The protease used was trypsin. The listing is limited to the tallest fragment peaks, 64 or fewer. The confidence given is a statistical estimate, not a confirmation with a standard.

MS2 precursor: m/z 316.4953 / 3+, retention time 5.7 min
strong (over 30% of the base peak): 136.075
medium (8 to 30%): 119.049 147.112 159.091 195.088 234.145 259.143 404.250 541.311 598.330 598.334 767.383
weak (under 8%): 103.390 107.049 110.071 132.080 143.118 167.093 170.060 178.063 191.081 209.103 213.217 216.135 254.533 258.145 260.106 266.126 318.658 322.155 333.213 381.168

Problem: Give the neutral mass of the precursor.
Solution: By the relation M = (m/z − 1.00728) × 3, M is 946.464 Da.

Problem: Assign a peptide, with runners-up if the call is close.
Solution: YWGHAVSK (confident, 99%)

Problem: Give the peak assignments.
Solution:
147.11 y1 +K
234.15 y2 +S
333.21 y3 +V
404.25 y4 +A
541.31 y5 +H
598.33 y6 +G
216.14 y2-H2O
767.38 y7-NH3
322.16 a2
167.09 internal GH-CO
195.09 internal GH
209.10 internal HA
258.15 internal AVS
266.13 internal GHA
381.17 internal WGH
110.07 imm(H)
136.08 imm(Y)
159.09 imm(W)

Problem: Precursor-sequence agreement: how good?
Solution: -2.1 ppm, based on a calculated m/z of 316.4960.

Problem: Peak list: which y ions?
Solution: y1, y2, y3, y4, y5 and y6.

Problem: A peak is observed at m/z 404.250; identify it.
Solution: At m/z 404.250 the ion is y4, which denotes the last 4 residues (AVSK), charge 1+.